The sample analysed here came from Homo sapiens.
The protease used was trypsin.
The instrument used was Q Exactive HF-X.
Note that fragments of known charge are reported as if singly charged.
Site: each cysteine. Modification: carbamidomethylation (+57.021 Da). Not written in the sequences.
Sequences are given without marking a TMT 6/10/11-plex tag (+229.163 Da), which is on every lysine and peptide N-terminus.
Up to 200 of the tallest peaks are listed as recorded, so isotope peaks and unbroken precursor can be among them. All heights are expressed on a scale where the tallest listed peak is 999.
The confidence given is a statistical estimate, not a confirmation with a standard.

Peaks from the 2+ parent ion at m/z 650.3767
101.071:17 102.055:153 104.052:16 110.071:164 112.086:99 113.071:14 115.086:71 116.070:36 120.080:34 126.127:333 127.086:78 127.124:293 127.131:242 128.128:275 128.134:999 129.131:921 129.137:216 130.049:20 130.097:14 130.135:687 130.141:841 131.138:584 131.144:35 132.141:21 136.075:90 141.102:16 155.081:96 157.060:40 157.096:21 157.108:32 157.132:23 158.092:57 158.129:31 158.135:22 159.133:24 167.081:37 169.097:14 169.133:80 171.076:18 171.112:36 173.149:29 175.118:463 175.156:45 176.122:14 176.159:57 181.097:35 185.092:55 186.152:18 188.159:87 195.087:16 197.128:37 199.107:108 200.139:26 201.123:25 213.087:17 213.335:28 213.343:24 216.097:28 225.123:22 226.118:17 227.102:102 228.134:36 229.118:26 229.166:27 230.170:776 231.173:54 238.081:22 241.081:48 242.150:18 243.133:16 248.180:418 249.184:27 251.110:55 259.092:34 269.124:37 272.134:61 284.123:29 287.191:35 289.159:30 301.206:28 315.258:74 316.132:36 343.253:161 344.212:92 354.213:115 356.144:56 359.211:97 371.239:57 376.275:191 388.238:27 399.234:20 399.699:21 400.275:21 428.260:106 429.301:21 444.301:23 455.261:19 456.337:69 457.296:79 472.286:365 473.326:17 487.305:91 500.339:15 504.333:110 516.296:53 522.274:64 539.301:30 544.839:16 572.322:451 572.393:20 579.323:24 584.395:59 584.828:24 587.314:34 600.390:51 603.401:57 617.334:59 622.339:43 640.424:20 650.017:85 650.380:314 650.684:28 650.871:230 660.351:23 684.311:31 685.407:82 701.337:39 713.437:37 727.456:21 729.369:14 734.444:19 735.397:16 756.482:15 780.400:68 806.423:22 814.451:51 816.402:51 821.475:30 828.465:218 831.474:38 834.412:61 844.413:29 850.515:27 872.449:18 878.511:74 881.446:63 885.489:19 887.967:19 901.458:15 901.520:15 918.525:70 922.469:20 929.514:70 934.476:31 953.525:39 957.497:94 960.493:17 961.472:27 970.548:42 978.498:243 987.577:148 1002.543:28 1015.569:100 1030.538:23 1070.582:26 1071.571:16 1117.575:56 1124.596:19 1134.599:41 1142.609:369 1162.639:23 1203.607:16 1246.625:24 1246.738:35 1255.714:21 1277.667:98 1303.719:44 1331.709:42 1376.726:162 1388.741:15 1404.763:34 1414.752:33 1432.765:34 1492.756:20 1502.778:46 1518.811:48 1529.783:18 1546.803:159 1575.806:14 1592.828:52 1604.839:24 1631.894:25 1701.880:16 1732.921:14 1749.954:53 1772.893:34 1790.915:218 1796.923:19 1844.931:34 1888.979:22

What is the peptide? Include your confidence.
LLQEDTPVR
ID confidence: 0.99

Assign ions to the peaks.
- 175.118: y1
- 371.239: y3
- 472.286: y4
- 587.314: y5
- 844.413: y7
- 957.497: y8
- 343.253: b1
- 456.337: b2
- 584.395: b3
- 713.437: b4
- 828.465: b5
- 929.514: b6
- 157.108: y1-H2O
- 158.092: y1-NH3
- 354.213: y3-NH3
- 455.261: y4-NH3
- 228.134: y4-NH3++
- 315.258: a1
- 901.520: a6
- 650.380: precursor++
- 101.071: immonium Q
- 102.055: immonium E
- 112.086: immonium R-NH3
- 230.170: tag ion
- 126.127: tag reporter
- 127.124: tag reporter
- 127.131: tag reporter
- 128.128: tag reporter
- 128.134: tag reporter
- 129.131: tag reporter
- 129.137: tag reporter
- 130.135: tag reporter
- 130.141: tag reporter
- 131.138: tag reporter
- 131.144: tag reporter
- 132.141: tag reporter isotope
- 176.122: y1 isotope
- 231.173: tag ion isotope

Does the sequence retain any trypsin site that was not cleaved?
No missed cleavages.